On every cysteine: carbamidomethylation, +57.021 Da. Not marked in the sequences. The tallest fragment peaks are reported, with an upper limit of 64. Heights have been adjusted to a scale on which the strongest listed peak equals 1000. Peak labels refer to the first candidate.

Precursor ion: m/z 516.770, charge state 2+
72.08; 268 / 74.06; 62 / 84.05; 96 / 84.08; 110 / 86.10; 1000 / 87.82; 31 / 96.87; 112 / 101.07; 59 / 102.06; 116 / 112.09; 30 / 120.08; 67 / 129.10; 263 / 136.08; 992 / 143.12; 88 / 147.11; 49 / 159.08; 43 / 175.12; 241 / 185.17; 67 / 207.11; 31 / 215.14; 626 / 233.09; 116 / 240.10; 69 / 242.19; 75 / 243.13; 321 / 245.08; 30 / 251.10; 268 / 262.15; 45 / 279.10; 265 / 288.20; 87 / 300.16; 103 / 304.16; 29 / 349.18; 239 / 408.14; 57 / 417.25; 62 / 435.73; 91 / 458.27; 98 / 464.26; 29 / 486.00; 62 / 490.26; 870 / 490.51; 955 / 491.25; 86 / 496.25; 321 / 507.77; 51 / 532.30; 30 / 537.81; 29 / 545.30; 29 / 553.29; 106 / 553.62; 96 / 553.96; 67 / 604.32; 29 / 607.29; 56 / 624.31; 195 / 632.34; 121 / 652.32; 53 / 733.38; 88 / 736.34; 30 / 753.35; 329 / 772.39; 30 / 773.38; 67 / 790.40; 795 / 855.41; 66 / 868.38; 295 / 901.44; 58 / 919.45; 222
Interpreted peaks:
175.12  y1
304.16  y2
417.25  y3
545.30  y4
632.34  y5
733.38  y6
790.40  y7
919.45  y8
243.13  b2
300.16  b3
773.38  y7-NH3
901.44  y8-H2O
215.14  a2
74.06  Imm-T
84.05  Imm-E-H2O
86.10  Imm-L/I
101.07  Imm-Q
102.06  Imm-E
112.09  Imm-R-NH3
Top hit: LEGTSQLER, 99%
Calculated monoisotopic mass: 1031.5247 Da | Share of listed intensity explained: 36% | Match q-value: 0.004 | Precursor neutral mass: 1031.525 Da

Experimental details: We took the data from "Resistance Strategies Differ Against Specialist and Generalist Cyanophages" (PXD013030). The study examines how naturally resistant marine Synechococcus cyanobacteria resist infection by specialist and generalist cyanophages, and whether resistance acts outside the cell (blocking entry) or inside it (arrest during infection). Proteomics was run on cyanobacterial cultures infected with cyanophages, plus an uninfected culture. Recorded for this sample: organism: Synechococcus; treatment: cyanophage infection. The protein sample was treated with trypsin for digestion. The spectra come from Q Exactive, and fragmentation was by HCD.